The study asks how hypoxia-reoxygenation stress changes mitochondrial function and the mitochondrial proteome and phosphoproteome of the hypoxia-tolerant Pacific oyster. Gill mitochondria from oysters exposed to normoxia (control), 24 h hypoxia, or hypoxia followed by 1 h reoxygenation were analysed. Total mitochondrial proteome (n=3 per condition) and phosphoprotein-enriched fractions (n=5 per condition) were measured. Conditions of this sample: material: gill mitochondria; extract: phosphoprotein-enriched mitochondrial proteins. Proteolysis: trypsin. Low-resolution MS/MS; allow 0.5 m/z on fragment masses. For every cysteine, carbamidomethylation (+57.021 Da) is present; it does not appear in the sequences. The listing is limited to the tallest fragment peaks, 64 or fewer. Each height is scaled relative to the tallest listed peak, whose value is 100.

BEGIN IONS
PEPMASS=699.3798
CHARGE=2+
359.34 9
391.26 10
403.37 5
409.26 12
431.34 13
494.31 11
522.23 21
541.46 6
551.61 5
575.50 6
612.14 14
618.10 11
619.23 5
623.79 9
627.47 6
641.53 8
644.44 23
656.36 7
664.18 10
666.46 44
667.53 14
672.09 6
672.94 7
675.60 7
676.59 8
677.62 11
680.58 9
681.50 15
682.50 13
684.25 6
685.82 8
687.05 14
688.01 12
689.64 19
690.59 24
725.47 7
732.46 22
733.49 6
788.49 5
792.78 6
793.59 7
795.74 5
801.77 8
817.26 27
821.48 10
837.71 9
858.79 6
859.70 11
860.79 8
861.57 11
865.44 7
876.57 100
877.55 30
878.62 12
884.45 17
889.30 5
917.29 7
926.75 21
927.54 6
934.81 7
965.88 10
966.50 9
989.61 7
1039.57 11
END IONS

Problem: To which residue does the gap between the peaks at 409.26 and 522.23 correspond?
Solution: The two peaks differ by 112.97; this matches leucine or isoleucine (L/I), residue mass 113.08.

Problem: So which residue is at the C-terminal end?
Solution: K = lysine.

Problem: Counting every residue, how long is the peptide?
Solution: It contains 12 residues.

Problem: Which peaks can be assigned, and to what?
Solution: 359.34 y3, 391.26 b3-H2O, 409.26 b3, 494.31 a4, 522.23 b4, 575.50 y10²⁺, 666.46 y6, 667.53 y6 iso1, 690.59 parent-H2O²⁺, 732.46 b6, 733.49 b6 iso1, 876.57 y8, 877.55 y8 iso1, 989.61 y9, 1039.57 b9

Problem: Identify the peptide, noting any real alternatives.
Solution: FTCIPIPPLPDK, probability 99%

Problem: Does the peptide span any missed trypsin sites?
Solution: Missed sites: 0.

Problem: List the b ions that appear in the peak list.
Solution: b3, b4, b6 and b9.

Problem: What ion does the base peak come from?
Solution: It is y8 at m/z 876.57: the last 8 residues (PIPPLPDK), charge 1+.

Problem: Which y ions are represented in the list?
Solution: y3, y6, y8, y9 and y10.